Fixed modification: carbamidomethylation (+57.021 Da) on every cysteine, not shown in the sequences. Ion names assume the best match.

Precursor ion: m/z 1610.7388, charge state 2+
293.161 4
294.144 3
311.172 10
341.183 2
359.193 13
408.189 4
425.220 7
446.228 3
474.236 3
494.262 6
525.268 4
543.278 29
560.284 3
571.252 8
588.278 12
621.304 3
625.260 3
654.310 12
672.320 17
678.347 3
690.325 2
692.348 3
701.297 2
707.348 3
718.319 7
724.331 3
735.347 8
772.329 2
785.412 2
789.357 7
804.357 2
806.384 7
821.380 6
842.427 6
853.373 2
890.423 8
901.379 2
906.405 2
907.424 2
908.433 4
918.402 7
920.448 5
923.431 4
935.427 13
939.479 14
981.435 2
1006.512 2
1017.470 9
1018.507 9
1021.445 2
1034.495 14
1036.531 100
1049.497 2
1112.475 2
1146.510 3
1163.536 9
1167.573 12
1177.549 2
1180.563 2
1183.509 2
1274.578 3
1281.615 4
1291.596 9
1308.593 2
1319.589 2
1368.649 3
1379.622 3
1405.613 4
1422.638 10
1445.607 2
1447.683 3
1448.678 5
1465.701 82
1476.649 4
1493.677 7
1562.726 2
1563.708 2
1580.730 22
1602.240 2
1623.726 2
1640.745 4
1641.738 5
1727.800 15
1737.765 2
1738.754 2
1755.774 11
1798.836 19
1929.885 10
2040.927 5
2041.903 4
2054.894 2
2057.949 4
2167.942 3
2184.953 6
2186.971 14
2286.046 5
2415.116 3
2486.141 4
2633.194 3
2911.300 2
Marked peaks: 293.161: b3-H2O, 294.144: b3-NH3, 311.172: b3, 341.183: y3-H2O, 359.193: y3, 408.189: b4-NH3, 425.220: b4, 446.228: y4, 474.236: internal PVNY, 494.262: internal PPGIE, 525.268: y5-H2O, 543.278: y5, 560.284: a5, 571.252: b5-NH3, 588.278: b5, 621.304: internal PVNYF, 654.310: y6-H2O, 672.320: y6, 707.348: a6, 718.319: b6-NH3, 735.347: b6, 785.412: y7, 789.357: b7-NH3, 806.384: b7, 842.427: y8, 918.402: b8-NH3, 935.427: b8, 939.479: y9, 1017.470: b9-NH3, 1034.495: b9, 1036.531: y10, 1146.510: b10-NH3, 1163.536: b10, 1167.573: y11, 1274.578: b11-NH3, 1281.615: y12, 1291.596: b11, 1308.593: y24-NH3²⁺, 1368.649: y13, 1405.613: b12-NH3, 1422.638: b12, 1447.683: y14-H2O, 1448.678: y14-NH3, 1465.701: y14, 1476.649: b13-NH3, 1493.677: b13, 1562.726: y15-H2O, 1563.708: y15-NH3, 1580.730: y15, 1623.726: b14-NH3, 1640.745: b14, 1641.738: b14 M+1, 1727.800: y16, 1737.765: b15-H2O, 1738.754: b15-NH3, 1755.774: b15, 1798.836: y17, 1929.885: y18, 2057.949: y19, 2184.953: b19, 2186.971: y20, 2286.046: y21, 2486.141: y23, 2633.194: y24
Ranked matches:
* NPVNYFAEVEQMAFDPSNMPPGIEPSPDK, probability 0.99
Molecular formula: C143H210N34O47S2
Explained intensity: 86%
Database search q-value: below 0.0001
Taxon: Mus musculus
Residues whose order the peaks leave open: N1-V3, P27-K29

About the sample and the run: Source organism: Mus musculus. Recorded for this sample: material: primary hepatocytes; genotype: liver-specific Cluh knockout. The peptides come from proteins digested with trypsin. Acquisition details: instrument Q Exactive, fragmentation HCD.